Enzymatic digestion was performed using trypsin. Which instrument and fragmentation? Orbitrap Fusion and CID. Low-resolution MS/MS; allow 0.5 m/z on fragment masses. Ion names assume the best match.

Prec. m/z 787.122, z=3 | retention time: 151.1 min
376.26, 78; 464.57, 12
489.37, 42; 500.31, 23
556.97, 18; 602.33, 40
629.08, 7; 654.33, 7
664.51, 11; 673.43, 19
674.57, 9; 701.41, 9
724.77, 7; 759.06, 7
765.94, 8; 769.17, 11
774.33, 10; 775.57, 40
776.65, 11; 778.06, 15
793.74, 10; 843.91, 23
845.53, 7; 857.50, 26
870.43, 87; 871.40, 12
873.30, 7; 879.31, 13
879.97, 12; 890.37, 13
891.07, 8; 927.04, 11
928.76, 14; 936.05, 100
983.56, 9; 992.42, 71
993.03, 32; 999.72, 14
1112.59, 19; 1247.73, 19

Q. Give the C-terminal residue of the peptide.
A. The residue is lysine (K).

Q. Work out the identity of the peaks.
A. y1 +K[+229.1629] = 376.26, y2 +L = 489.37, y3 +L = 602.33, y4 +A = 673.43, y5 +T = 774.33, y6 +A = 845.53, y10 = 1247.73, b5 = 701.41, b7 +GV = 857.50, b8 +A = 928.76, b9 +A = 999.72, b10 +L = 1112.59, b10++ = 556.97, b15++ = 793.74, b16++ +T = 843.91, b17++ +A = 879.31, b18++ +L = 936.05, b19++ +L = 992.42, b17-H2O++ = 870.43, b18-H2O++ = 927.04, b19-H2O++ = 983.56, b9++ or b3-NH3 = 500.31, y4 iso1 = 674.57

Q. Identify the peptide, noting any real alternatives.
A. [+229.1629]-SLSLAGVAALGDDDATALLK[+229.1629]
Assignment confidence: confident
Not ruled out: none in contention

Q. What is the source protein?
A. Uncharacterized protein (PAPYR_9079, A0ABQ8UER7), residues 155 to 174.

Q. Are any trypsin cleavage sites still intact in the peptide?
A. No.

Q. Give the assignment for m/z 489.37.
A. m/z 489.37 represents y2, namely the last 2 residues (LK), charge 1+.

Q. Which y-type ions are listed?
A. y1, y2, y3, y4, y5, y6 and y10.